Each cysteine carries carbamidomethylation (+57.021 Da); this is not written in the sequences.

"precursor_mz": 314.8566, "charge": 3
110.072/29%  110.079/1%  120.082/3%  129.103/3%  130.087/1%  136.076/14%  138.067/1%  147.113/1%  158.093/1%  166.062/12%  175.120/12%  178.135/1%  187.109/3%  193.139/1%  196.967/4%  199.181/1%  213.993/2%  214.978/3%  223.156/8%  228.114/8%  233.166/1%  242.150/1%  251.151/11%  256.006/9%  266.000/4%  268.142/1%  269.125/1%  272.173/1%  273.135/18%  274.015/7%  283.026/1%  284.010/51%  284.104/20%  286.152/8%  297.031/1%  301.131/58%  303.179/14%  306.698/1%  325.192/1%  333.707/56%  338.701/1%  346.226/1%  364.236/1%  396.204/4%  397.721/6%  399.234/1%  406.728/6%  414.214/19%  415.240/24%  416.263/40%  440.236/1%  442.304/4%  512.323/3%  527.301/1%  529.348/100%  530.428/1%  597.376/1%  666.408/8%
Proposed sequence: LYHLLQR
Chance of being right: 99%
Modified residues: none
Formula: C44H71N13O10
Matched intensity: 73%
Source protein: Amphoterin-induced protein 3 (AMIGO3, Q86WK7)
Residues: 227-233
Precursor neutral mass: 941.548 Da
Interpreted peaks:
110.072,Imm-H
136.076,Imm-Y
158.093,y1-NH3
175.120,y1
223.156,int(HL-CO)
242.150,int(LQ)
251.151,int(HL)
273.135,int(YH-CO)
286.152,y2-NH3
301.131,int(YH)
303.179,y2
325.192,y5-NH3(2+)
333.707,y5(2+)
364.236,int(HLL)
396.204,b3-H2O
399.234,y3-NH3
406.728,y6-NH3(2+)
414.214,b3
415.240,y6(2+)
416.263,y3
512.323,y4-NH3
527.301,b4
529.348,y4
666.408,y5

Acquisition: The sample was prepared from Homo sapiens. The proteins were cleaved with trypsin. Fragment ions were generated by HCD.